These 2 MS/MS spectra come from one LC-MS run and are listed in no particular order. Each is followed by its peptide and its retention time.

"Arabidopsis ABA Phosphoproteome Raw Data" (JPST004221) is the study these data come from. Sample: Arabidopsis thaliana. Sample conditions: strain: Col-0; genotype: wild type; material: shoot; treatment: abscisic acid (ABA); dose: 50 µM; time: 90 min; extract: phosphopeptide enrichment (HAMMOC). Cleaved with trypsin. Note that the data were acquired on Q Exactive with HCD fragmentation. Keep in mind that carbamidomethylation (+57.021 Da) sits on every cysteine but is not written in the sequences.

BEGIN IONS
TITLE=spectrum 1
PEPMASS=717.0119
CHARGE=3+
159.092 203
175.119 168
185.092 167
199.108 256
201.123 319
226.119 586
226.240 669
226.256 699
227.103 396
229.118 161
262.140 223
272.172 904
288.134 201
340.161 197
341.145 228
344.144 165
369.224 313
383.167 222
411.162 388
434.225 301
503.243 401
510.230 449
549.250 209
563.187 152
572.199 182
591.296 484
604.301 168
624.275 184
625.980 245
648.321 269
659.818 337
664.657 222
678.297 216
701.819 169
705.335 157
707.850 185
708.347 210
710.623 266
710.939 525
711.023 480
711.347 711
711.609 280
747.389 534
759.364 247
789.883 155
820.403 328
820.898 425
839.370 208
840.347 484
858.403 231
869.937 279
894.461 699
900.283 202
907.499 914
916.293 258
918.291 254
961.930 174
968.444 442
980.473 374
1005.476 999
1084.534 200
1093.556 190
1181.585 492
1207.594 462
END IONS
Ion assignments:
* 262.140 = y2 +DK
* 434.225 = y4 +AT
* 549.250 = y5 +D
* 648.321 = y6 +V
* 747.389 = y7 +V
* 894.461 = y8 +F
* 1084.534 = y9 +W(kyn)
* 1181.585 = y10 +P
* 591.296 = y10^2+
* 820.403 = y14^2+
* 869.937 = y15^2+ +V
* 625.980 = y16^3+ +H
* 411.162 = b4
* 510.230 = b5 +V
* 624.275 = b6 +N
* 840.347 = b8 +TD
* 968.444 = b9 +K
* 701.819 = b12^2+ +PW(kyn)F
* 858.403 = b15^2+ +VVD
* 383.167 = a4
* 159.092 = W immonium
* 820.898 = y14^2+ M+1
Proposed sequence: ASDHVNTDKPW(kyn)FVVDATDK
Assignment confidence: fairly high
RT: 62.7 min

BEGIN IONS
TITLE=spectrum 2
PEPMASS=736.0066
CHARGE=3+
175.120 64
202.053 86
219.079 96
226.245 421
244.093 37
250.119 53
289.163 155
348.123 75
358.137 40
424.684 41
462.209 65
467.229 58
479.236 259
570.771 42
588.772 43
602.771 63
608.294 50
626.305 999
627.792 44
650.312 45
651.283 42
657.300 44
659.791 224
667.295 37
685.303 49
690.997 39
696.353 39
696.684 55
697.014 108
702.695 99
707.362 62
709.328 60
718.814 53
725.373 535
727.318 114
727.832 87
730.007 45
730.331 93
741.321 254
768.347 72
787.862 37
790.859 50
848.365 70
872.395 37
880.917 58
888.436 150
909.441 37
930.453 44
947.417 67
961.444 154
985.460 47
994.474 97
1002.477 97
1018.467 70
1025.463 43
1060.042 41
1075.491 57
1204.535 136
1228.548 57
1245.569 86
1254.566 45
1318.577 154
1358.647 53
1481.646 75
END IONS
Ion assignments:
* 175.120 = y1 +R
* 289.163 = y3 +GG
* 479.236 = y4 +W(kyn)
* 626.305 = y5 +F
* 725.373 = y6 +V
* 888.436 = y7 +Y
* 1002.477 = y8 +N
* 1245.569 = y11 +GGE
* 1358.647 = y12 +L
* 994.474 = y17^2+
* 219.079 = b2 +AM(ox)
* 348.123 = b3 +E
* 685.303 = b6 +VTH
* 848.365 = b7 +Y
* 424.684 = b7^2+
* 961.444 = b8 +L
* 1018.467 = b9 +G
* 1075.491 = b10 +G
* 1204.535 = b11 +E
* 602.771 = b11^2+
* 1318.577 = b12 +N
* 659.791 = b12^2+
* 1481.646 = b13 +Y
* 741.321 = b13^2+
* 790.859 = b14^2+ +V
* 462.209 = y4-17
* 985.460 = y8-17
* 1228.548 = y11-17
* 667.295 = b6-18
* 651.283 = b12-17^2+
* 657.300 = a6
* 730.007 = parent-18^3+
* 730.331 = parent-17^3+
* 244.093 = internal EN
* 358.137 = internal GGEN
* 467.229 = internal EVTH
Proposed sequence: AM(ox)EVTHYLGGENYVFW(kyn)GGR
Assignment confidence: fairly high
RT: 87.6 min